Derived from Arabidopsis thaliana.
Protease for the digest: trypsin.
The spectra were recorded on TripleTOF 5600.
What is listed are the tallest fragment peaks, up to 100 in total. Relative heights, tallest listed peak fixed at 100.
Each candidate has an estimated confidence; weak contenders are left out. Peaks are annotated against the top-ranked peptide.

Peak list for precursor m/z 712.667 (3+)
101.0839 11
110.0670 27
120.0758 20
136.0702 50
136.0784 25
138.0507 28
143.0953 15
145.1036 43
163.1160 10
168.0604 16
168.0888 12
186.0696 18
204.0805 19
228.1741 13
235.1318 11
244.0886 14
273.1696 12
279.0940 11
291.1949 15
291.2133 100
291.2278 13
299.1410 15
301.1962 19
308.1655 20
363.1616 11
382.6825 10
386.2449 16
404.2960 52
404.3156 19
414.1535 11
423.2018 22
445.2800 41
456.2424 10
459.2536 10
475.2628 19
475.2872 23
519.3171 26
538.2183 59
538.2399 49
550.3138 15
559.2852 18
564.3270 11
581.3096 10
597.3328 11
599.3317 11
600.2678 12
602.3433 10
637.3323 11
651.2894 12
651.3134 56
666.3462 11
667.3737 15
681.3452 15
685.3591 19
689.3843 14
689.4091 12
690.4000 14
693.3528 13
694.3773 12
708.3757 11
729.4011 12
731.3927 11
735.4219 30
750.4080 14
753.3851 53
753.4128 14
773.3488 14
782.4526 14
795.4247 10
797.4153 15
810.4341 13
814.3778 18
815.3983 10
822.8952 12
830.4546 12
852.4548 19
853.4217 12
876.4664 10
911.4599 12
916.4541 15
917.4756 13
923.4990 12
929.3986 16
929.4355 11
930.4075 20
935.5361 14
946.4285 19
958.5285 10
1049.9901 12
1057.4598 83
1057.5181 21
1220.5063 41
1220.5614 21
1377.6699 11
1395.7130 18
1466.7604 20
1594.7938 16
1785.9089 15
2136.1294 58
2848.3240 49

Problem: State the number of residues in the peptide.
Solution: Its length is 14 residues.

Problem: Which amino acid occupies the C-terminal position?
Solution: Lysine, K.

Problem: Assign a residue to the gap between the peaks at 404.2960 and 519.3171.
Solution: The residue matching the gap of 115.0211 is aspartate (D), residue mass 115.0269.

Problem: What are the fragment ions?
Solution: 291.2133 y1+ | 404.2960 y2+ | 519.3171 y3+ | 753.3851 y5+ | 916.4541 y6+ | 423.2018 b2+ | 538.2183 b3+ | 651.3134 b4+ | 814.3778 b5+ | 929.3986 b6+ | 1057.4598 b7+ | 1220.5063 b8+ | 852.4548 y6-CH4SO+ | 136.0784 Y immonium

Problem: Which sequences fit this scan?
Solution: [iTRAQ4plex]-YDDLYDQYYSM[Oxidation]DIK[iTRAQ4plex]
Certainty: 0.99

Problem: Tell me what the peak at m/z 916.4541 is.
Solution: The peak at m/z 916.4541 is assigned to y6+, which represents the last 6 residues (YSMDIK), charge 1+.

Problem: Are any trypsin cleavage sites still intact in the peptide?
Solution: No, none.

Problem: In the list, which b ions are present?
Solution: b2, b3, b4, b5, b6, b7 and b8.